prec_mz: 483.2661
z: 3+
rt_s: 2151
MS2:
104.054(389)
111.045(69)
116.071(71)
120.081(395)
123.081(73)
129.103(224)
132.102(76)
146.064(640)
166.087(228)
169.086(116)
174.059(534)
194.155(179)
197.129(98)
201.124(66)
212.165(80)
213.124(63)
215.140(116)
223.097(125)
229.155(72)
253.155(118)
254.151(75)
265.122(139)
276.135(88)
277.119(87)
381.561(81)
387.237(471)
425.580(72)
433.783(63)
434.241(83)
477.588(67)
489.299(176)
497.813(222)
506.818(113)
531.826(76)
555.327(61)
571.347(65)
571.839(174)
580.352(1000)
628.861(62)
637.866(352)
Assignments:
- 166.087: y(1)
- 531.826: y(8)^2+
- 580.352: y(9)^2+
- 387.237: y(9)^3+
- 637.866: y(10)^2+
- 425.580: y(10)^3+
- 174.059: b(1)
- 276.135: y(2)-H2O
- 277.119: y(2)-NH3
- 571.347: y(9)-H2O^2+
- 571.839: y(9)-NH3^2+
- 628.861: y(10)-H2O^2+
- 146.064: a(1)
- 477.588: prec-NH3^3+
- 104.054: Imm-M
- 120.081: Imm-F
Assignment: (ac)-MDPKDRKKIQF
Match confidence: fairly confident, 90%
Molecular formula: C64H106N18O18S; Matched intensity: 65%; Protein match: Protein phosphatase 1 regulatory subunit 1B (Ppp1r1b, Q60829); Protein positions: 1-11; Taxon: Mus musculus; Residues the ladder does not order: K4-Q10

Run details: Sample organism: Mus musculus. Recorded for this sample: material: brain; strain: C57BL/KS; genotype: Lepr db/+; health: lean control; time: age 15 weeks. Which protease was used? None; the peptides were measured undigested. Fragmentation = HCD.